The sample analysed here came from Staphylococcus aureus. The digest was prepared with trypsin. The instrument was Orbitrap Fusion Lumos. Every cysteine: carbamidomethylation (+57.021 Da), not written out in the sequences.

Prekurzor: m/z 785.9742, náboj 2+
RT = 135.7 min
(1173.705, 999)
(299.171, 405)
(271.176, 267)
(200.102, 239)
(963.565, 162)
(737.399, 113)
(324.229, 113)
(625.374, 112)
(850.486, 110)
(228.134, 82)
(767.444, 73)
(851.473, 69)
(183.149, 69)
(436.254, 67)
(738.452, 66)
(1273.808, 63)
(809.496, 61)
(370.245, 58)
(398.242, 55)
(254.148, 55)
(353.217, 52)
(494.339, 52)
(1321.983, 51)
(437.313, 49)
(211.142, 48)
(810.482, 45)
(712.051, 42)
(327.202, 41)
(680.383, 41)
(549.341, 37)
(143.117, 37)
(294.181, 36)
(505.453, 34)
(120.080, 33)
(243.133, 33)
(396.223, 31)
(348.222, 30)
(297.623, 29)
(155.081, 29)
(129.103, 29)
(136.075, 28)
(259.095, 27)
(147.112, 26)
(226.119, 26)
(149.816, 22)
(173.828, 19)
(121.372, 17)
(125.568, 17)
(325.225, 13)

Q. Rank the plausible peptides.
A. AGAVVPILLGMIAAFK
Confidence in the match: 0.99

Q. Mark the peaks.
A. 120.08 is Imm-F; 129.10 is y1-H2O; 147.11 is y1; 183.15 is int PI-CO; 200.10 is b3; 211.14 is int PI; 228.13 is int GAV; 271.18 is a4; 294.18 is y2; 299.17 is b4; 324.23 is int PIL; 327.20 is int GAVV; 370.25 is a5; 398.24 is b5; 436.25 is y4; 437.31 is int PILL; 549.34 is y5; 625.37 is int PILLGM; 680.38 is y6; 737.40 is y7; 850.49 is y8; 963.57 is y9; 1173.71 is y11

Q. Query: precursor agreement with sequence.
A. The deviation from the calculated m/z of 785.9731 is +1.4 ppm.

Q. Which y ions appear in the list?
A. y1, y2, y4, y5, y6, y7, y8, y9 and y11.

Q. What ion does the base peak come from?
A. m/z 1173.705 is assigned as y11, that is, the last 11 residues (PILLGMIAAFK), charge 1+.